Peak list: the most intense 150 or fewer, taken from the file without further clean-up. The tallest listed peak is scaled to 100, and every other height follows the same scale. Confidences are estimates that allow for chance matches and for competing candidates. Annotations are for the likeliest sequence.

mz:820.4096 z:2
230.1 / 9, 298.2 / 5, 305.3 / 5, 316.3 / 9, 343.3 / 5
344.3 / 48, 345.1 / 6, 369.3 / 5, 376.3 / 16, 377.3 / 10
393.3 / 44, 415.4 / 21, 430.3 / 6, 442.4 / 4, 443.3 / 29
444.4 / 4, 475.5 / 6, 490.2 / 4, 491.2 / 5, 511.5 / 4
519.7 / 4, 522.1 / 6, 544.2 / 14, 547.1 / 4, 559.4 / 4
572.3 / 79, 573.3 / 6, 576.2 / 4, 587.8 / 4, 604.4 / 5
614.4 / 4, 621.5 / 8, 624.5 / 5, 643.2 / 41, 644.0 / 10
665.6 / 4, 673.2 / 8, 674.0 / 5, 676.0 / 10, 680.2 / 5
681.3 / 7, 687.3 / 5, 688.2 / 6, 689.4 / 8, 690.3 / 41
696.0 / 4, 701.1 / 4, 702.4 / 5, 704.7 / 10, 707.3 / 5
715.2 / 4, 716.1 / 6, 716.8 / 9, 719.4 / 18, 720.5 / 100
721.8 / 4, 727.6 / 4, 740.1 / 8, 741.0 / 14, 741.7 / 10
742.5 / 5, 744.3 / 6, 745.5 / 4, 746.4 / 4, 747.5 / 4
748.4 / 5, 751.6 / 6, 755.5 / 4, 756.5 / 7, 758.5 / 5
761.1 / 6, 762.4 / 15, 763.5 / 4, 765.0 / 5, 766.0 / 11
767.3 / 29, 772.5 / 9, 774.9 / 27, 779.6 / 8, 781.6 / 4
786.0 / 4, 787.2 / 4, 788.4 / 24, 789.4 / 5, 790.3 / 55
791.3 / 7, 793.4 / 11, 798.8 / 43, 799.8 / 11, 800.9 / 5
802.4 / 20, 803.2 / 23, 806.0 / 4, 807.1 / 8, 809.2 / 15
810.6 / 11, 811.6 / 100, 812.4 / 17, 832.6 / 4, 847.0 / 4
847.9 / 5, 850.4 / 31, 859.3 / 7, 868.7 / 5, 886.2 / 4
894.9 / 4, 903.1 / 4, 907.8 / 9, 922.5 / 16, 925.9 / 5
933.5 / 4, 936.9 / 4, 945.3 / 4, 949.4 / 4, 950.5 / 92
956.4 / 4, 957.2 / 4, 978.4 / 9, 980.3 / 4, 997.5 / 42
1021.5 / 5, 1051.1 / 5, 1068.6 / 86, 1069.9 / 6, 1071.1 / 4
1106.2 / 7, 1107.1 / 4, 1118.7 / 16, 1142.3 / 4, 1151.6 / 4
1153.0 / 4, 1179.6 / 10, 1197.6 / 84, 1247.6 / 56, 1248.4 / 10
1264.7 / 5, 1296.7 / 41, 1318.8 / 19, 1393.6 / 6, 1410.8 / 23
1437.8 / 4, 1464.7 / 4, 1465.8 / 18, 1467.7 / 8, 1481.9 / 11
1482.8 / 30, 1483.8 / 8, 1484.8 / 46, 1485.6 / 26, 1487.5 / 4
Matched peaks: 393.3 = y3 +AFR; 690.3 = y6 +PAE; 850.4 = y7 +C(+57.02); 997.5 = y8 +F; 1068.6 = y9 +A; 1197.6 = y10 +E; 1296.7 = y11 +V; 344.3 = b1 +(+229.16)-N; 443.3 = b2 +V; 572.3 = b3 +E; 643.2 = b4 +A; 790.3 = b5 +F; 950.5 = b6 +C(+57.02); 1118.7 = b8 +PA; 1247.6 = b9 +E; 1318.8 = b10 +A; 1465.8 = b11 +F; 376.3 = y3-NH3; 1179.6 = y10-H2O; 772.5 = b5-H2O; 933.5 = b6-NH3; 316.3 = a1; 415.4 = a2; 544.2 = a3; 762.4 = a5; 922.5 = a6; 811.6 = parent-H2O++; 444.4 = b2 iso1; 573.3 = b3 iso1; 791.3 = b5 iso1
Top candidate: (+229.16)-NVEAFC(+57.02)PAEAFR
Confidence: 99%
Other possibilities: none
Modifications: a TMT 6/10/11-plex tag on the N-terminus and carbamidomethylation on C6; Theoretical neutral mass: 1638.8027 Da; Explained intensity: 50%; Cleavages seen: 10 of 11; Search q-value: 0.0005; Protein's organism: Paratrimastix pyriformis; Specificity: one end was not made by the enzyme

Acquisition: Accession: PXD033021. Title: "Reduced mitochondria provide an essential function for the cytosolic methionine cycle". Source species: Paratrimastix pyriformis. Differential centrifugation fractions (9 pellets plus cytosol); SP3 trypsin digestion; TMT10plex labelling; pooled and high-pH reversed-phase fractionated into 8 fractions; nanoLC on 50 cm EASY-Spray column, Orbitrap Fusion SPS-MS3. Sample details: material: cells; tmt channels: differential centrifugation subcellular fractions (LOPIT). For digestion, trypsin was used. MS instrument: Orbitrap Fusion | fragmentation: CID. Low-resolution MS/MS; allow 0.5 m/z on fragment masses.